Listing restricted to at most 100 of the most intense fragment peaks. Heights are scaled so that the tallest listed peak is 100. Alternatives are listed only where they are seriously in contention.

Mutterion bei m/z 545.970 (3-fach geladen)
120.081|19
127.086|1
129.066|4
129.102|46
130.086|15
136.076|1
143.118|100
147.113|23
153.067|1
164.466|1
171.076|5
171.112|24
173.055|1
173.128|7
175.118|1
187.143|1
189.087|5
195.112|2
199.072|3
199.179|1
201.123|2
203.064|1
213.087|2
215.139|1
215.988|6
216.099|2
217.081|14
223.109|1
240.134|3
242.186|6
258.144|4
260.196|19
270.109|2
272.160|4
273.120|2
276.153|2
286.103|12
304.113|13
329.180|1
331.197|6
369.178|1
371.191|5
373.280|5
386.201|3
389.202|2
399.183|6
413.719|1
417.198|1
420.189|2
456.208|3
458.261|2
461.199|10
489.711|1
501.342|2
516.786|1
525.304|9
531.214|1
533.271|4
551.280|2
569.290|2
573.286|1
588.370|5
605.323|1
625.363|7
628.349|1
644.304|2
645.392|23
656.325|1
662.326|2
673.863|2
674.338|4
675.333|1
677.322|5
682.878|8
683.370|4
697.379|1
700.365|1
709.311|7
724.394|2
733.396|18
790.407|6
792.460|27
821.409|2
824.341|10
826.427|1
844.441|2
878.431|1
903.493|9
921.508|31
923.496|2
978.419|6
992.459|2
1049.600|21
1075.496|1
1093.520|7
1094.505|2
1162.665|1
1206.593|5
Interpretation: GLTDSIKEFGSQILK
Estimated confidence: confident, 99%
Mods: none
Elemental formula: C73H122N18O24
Monoisotopic mass: 1634.8879 Da
Explained intensity: 78%
Bond coverage: 12 of 14
Protein: CRISPR-associated endonuclease Cas9 (cas9, Q8DTE3)
Protein's organism: Streptococcus mutans
Precursor neutral mass: 1634.888 Da
Peak assignments: 120.081 -> F immonium; 129.102 -> y1-18; 130.086 -> y1-17; 143.118 -> a2; 147.113 -> y1; 171.112 -> b2; 173.128 -> internal SI-28; 187.143 -> y3^2; 189.087 -> internal TD-28; 199.072 -> internal TD-18; 201.123 -> internal SI; 203.064 -> internal DS; 215.139 -> internal LT; 216.099 -> internal SQ; 217.081 -> internal TD; 240.134 -> internal KE-18; 242.186 -> y2-18; 258.144 -> internal KE; 260.196 -> y2; 272.160 -> b3; 273.120 -> internal GSQ; 286.103 -> internal TDS-18; 304.113 -> internal TDS; 329.180 -> internal SQI; 369.178 -> b4-18; 373.280 -> y3; 386.201 -> internal GSQI; 413.719 -> b8-18^2; 417.198 -> internal LTDS; 420.189 -> internal FGSQ; 456.208 -> b5-18; 458.261 -> internal SIKE; 501.342 -> y4; 516.786 -> y9-17^2; 525.304 -> y9^2; 569.290 -> b6-18; 588.370 -> y5; 625.363 -> y11^2; 645.392 -> y6; 673.863 -> y12-18^2; 682.878 -> y12^2; 697.379 -> b7-18; 724.394 -> y13-18^2; 733.396 -> y13^2; 792.460 -> y7; 826.427 -> b8-18; 844.441 -> b8; 903.493 -> y8-18; 921.508 -> y8; 1049.600 -> y9

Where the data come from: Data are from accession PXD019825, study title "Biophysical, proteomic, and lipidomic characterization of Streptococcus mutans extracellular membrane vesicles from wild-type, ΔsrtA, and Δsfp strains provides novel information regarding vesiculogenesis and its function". Source species: Streptococcus mutans serotype C. Sample conditions: material: cytoplasmic membrane; medium: Terleckyj defined medium; genotype: srtA deletion. The protein sample was treated with trypsin for digestion. Data were collected on Q Exactive HF.